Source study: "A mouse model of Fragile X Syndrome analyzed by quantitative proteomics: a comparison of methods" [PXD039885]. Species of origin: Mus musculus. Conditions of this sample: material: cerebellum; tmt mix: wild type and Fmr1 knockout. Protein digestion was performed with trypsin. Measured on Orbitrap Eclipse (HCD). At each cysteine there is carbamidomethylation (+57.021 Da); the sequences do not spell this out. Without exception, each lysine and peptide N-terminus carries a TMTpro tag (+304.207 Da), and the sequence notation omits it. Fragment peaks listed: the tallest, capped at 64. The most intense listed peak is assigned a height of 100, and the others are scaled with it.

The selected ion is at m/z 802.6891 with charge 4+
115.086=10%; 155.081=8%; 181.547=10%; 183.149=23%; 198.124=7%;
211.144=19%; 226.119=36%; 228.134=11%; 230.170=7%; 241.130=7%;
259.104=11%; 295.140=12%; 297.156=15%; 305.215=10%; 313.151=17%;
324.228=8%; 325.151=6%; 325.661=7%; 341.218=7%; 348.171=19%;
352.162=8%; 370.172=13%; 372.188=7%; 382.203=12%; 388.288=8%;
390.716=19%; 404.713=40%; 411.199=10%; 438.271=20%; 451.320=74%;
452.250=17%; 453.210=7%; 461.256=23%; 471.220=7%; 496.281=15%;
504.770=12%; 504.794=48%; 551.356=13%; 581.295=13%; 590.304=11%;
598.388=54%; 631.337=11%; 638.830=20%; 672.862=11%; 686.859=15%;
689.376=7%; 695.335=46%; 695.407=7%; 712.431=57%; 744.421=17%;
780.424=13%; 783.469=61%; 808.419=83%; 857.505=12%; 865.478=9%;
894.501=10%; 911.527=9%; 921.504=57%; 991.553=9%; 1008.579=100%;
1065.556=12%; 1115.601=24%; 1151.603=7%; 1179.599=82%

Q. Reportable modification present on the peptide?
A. Yes. Modification list: oxidation on M1.

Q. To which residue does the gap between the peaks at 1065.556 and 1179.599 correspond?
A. Delta = 114.043; match: asparagine (N) (residue mass 114.043).

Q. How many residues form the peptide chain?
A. 24 residues in total.

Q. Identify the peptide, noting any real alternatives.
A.
- M[+15.9949]ENILSGNPLLNLTGPSQPQANFK, 99%

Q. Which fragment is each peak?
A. internal GP 155.081, internal PL-CO 183.149, internal QP-CO 198.124, internal PL 211.144, internal QP 226.119, internal NI 228.134, internal SGN 259.104, internal PSQ-H2O 295.140, internal PQA 297.156, intact tag 305.215, internal PSQ 313.151, internal PLL 324.228, internal NIL 341.218, internal GPSQ 370.172, internal LSGN 372.188, internal PQAN 411.199, internal NPLL 438.271, y1 451.320, b1 452.250, y6-NH3++ 496.281, y6++ 504.794, internal PLLNL 551.356, b2 581.295, y2 598.388, b3-CH4SO 631.337, y10++ 689.376, b3 695.335, y3-NH3 695.407, y3 712.431, b4-CH4SO 744.421, a4 780.424, y4 783.469, b4 808.419, b5-CH4SO 857.505, y5-NH3 894.501, y5 911.527, b5 921.504, y6-NH3 991.553, y6 1008.579, b7 1065.556, b8-CH4SO 1115.601, a8 1151.603, b8 1179.599